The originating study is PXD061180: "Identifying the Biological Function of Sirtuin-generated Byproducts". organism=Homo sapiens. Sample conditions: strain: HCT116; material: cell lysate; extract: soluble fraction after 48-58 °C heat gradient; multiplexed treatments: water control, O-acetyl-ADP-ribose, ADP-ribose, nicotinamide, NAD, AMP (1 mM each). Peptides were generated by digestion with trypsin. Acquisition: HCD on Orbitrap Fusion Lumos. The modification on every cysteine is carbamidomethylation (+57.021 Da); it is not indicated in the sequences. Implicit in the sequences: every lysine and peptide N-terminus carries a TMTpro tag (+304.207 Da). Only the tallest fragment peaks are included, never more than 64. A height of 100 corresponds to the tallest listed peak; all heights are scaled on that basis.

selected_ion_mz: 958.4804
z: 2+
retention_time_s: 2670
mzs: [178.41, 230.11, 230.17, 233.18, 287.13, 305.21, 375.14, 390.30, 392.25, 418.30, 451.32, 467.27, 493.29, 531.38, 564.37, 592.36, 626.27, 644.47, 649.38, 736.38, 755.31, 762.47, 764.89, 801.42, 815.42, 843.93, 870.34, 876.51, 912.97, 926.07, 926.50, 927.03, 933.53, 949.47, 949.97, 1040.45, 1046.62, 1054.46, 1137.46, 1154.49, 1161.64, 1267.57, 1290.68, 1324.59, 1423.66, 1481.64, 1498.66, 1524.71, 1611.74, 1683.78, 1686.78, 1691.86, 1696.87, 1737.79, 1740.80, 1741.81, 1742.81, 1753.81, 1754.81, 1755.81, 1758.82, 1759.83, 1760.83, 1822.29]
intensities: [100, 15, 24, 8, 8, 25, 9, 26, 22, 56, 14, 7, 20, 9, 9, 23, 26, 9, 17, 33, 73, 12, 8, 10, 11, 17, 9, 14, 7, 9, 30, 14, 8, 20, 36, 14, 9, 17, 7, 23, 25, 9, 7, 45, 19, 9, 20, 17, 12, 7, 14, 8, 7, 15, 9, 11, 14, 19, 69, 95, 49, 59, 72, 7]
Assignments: y5 626.27 | y6 +E 755.31 | y7 +D 870.34 | y9 +GL 1040.45 | y10 +N 1154.49 | y11 +L 1267.57 | y12 +G 1324.59 | y13 +V 1423.66 | y14 +T 1524.71 | b1 +S 392.25 | b2 +T 493.29 | b3 +V 592.36 | b4 +G 649.38 | b5 +L 762.47 | b6 +N 876.51 | b7 +G 933.53 | b8 +L 1046.62 | b9 +D 1161.64 | b10 +E 1290.68 | y3-17 375.14 | y10-17 1137.46 | a3 564.37 | p-18(2+) 949.47 | p-17(2+) 949.97 | intact tag 305.21
Match: STVGLNGLDESFCGR
Reliability: firm, 99%
Modifications: only the fixed ones | Elemental formula: C74[13C]7H131N21[15N]2O28S | Monoisotopic mass: 1914.9430 Da | Precursor error: +1.7 ppm | Backbone bonds with an ion: 10 of 14 | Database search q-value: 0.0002 | Order not fixed by the main ion series: S11-R15